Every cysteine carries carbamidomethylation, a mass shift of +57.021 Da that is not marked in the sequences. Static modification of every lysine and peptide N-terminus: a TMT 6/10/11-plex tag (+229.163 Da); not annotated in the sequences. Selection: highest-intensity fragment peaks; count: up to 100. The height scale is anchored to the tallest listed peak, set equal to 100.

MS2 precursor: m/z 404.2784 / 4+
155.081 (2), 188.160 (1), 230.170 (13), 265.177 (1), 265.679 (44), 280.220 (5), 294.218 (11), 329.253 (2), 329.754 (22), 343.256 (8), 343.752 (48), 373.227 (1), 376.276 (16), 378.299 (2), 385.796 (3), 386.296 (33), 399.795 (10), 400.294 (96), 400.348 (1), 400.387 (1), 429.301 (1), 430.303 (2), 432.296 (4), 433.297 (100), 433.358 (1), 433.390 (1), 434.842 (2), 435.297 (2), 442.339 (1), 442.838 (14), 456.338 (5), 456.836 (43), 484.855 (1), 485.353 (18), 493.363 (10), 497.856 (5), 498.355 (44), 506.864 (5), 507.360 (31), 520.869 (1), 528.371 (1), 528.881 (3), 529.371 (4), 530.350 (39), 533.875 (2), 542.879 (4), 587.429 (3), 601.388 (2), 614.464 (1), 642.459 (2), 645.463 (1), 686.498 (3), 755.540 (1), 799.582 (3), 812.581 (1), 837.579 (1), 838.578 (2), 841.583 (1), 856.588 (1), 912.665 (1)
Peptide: KVIITAPGK (confidence 0.50); KVLITAPGK (confidence 0.50)
Neutral mass: 1613.084 Da
Ions assigned (top candidate):
376.276	y1
433.297	y2
530.350	y3
265.679	y3^2
601.388	y4
587.429	b1
294.218	b1^2
686.498	b2
343.752	b2^2
799.582	b3
400.294	b3^2
912.665	b4
456.836	b4^2
507.360	b5^2
542.879	b6^2
498.355	b5-H2O^2
533.875	b6-H2O^2
155.081	internal-PG
230.170	cleaved tag

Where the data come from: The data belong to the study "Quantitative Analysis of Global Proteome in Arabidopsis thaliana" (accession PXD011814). Material from Arabidopsis thaliana was analysed. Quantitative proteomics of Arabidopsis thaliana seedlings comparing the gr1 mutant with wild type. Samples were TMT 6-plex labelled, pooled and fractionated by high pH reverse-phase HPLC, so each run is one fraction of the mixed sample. The sample: material: seedling. The digesting enzyme was trypsin. These are HCD spectra acquired on Q Exactive.